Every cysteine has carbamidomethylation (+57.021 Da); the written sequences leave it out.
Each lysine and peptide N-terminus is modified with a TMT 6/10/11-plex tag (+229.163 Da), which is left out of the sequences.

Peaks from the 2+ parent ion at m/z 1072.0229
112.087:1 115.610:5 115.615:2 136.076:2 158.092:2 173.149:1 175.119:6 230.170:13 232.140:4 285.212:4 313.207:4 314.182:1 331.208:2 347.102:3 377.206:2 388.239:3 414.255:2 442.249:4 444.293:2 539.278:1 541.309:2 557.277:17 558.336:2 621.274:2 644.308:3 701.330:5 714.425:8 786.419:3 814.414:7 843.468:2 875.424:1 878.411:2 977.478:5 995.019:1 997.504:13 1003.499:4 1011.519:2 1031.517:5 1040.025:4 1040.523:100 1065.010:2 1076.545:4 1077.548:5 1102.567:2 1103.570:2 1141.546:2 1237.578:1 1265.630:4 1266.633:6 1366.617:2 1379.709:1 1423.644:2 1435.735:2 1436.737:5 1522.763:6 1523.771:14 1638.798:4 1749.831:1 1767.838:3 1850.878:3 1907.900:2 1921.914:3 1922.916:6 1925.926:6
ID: M(ox)EDSGIYVCEGVNLVGR
Conf.: 99%
Modified residues: oxidation on M1; Elemental formula: C87[13C]4H148N23[15N]O31S2; Precursor mass error: +1.1 ppm; Bonds covered: 13 of 16; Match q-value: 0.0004; Protein: Vascular cell adhesion protein 1 (Vcam1, P29534); Residues: 283-299; Organism: Rattus norvegicus; Measured neutral mass: 2142.031 Da
Fragment ions: y_1 at 175.119 | y_2 at 232.140 | y_3 at 331.208 | y_4 at 444.293 | y_5 at 558.336 | y_7 at 714.425 | y_8 at 843.468 | y_9 at 1003.499 | y_10 at 1102.567 | y_11 at 1265.630 | y_13 at 1435.735 | y_14 at 1522.763 | b_1 at 377.206 | b_3 at 621.274 | b_6 at 878.411 | y_1-NH3 at 158.092 | y_3-NH3 at 314.182 | y_5-NH3 at 541.309 | b_2-CH4SO at 442.249 | b_3-CH4SO at 557.277 | b_4-CH4SO at 644.308 | b_5-CH4SO at 701.330 | b_6-CH4SO at 814.414 | b_7-CH4SO at 977.478 | b_8-CH4SO at 1076.545 | parent-CH4SO^2+ at 1040.025 | imm(R-NH3) at 112.087 | imm(Y) at 136.076 | whole tag at 230.170 | b_8-CH4SO isotope at 1077.548 | y_10 isotope at 1103.570 | y_11 isotope at 1266.633

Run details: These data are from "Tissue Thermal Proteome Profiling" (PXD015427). The sample derives from Rattus norvegicus. Proteins were cut into peptides with trypsin. Mass spectrometer Q Exactive, fragmentation HCD.